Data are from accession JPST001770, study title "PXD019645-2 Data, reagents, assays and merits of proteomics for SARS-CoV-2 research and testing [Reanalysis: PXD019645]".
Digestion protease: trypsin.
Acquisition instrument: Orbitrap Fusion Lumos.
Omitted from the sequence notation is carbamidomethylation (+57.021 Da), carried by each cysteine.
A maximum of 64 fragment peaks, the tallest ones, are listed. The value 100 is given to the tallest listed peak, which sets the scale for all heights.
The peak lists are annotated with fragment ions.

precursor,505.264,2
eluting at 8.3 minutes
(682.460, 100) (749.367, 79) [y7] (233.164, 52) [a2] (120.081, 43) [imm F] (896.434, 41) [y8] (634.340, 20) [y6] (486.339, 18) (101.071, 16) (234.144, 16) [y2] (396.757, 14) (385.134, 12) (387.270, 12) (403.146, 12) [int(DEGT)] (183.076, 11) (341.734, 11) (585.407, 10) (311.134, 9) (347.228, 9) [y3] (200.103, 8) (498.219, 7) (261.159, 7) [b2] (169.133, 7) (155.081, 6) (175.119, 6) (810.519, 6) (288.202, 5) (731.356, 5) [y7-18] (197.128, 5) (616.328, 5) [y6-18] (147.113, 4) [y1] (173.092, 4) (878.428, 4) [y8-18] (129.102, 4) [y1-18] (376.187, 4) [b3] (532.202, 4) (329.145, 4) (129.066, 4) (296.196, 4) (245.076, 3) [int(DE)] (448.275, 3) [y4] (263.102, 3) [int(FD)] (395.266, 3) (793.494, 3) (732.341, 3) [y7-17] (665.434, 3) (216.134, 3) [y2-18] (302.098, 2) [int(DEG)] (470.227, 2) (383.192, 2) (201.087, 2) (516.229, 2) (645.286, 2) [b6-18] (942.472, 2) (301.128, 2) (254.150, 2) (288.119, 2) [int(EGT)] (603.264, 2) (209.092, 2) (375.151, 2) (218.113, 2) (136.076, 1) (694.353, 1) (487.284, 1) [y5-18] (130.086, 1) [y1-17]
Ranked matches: {"LFDEGTISK": 0.99}
Molecular formula: C45H72N10O16
Intensity explained: 51%
Backbone bonds with an ion: 7 of 8
Observed mass: 1008.513 Da
Probably co-isolated: EAQPVVVIR (2+, m/z 505.80): y1 175.119, b2 201.087, y2 288.202, b3 329.145, y3 387.270, y4 486.339, y5 585.407, y6 682.460, y7 810.519